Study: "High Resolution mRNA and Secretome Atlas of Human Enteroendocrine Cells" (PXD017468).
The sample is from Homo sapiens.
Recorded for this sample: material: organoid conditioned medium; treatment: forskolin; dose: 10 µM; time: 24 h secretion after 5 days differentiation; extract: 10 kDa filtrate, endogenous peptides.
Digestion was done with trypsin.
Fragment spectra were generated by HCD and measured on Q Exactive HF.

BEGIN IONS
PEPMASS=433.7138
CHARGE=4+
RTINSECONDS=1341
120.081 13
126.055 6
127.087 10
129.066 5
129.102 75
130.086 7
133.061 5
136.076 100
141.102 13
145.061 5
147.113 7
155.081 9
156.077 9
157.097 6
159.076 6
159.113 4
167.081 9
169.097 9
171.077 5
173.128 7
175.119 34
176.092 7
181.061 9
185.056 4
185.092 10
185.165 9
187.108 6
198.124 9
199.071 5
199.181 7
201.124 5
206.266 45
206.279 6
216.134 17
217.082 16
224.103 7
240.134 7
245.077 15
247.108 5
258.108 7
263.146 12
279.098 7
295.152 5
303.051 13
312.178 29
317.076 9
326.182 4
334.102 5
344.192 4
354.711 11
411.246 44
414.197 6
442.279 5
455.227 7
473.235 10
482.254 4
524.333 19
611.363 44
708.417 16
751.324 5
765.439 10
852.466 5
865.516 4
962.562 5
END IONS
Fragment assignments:
Y immonium: 136.08
y3: 411.25
y5: 611.36
y1: 175.12
y2: 312.18
y4: 524.33
b2: 216.13
y6: 708.42
internal-ES: 217.08
internal-DE: 245.08
y6 2+: 354.71
b4: 473.24
y7: 765.44
internal-GP-CO: 127.09
internal-PS: 185.09
b2-H2O: 198.12
internal-PS-H2O: 167.08
internal-GP: 155.08
internal-QE: 258.11
internal-YD: 279.10
b4-H2O: 455.23
internal-SI-CO: 173.13
internal-PS-CO: 157.10
y2-NH3: 295.15
b6: 751.32
internal-ES-H2O: 199.07
y8: 852.47
internal-SI: 201.12
internal-SG: 145.06
y9-H2O 2+: 482.25
b3: 344.19
b3-H2O: 326.18
Ranked matches:
1. SKQEYDESGPSIVHR (secure)
Modified residues: none
Chemical formula: C73H114N22O27
Precursor mass error: +2.1 ppm
Explained intensity: 59%
Bond coverage: 12 of 14
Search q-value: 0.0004
Precursor neutral mass: 1730.826 Da
Specificity: one end was not made by the enzyme